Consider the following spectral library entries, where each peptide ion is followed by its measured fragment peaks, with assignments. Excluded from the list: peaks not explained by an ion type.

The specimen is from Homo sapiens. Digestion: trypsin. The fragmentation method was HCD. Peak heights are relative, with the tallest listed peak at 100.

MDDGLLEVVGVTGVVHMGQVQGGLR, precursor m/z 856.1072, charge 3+
  104.053   95 imm(M)
  110.072   21 imm(H)
  161.074   24 int. MG-CO
  173.129   50 int. VT-CO
  175.119   35 y1
  189.069   37 int. MG
  201.123   44 int. VT
  243.134   31 int. LE
  247.075   22 b2
  258.145   23 int. GVT
  286.140   43 int. DGL
  288.083   33 int. DDG
  342.202   22 int. LEV
  362.101   18 b3
  401.167   47 int. DDGL
  419.123   36 b4
  504.212   59 a5
  530.305   18 y5
  532.207   32 b5
  541.780   27 y10 2+
  669.360   20 y13 2+
  719.883   48 y14 2+
  769.420   18 y15 2+
  797.928   100 y16 2+
  814.453   64 y8
  847.462   100 y17 2+
  896.997   60 y18 2+
  945.494   60 y9
  961.519   71 y19 2+
  1018.061   80 y20 2+
  1065.604   34 y21-H2O 2+
  1082.554   81 y10
  1181.622   56 y11
  1337.714   25 y13
  1438.762   36 y14
Est. probability: 99%

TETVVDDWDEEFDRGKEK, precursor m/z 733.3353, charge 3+
  159.092   12 imm(W)
  173.129   29 int. TV-CO
  201.124   22 int. TV
  203.103   76 a2
  231.098   73 b2
  314.135   35 b3-H2O
  332.145   33 b3
  413.204   21 b4-H2O
  617.377   14 y5
  719.835   29 y11 2+
  727.662   13 prec-NH3 3+
  777.349   28 y12 2+
  834.862   55 y13 2+
  875.395   12 y14-H2O 2+
  879.468   12 y7
  884.396   82 y14 2+
  933.931   24 y15 2+
  934.426   32 y15 2+ 13C
  984.456   68 y16 2+
  984.957   100 y16 2+ 13C
  1137.553   16 y9
  1252.584   14 y10
  1668.709   10 y13
Est. probability: 99%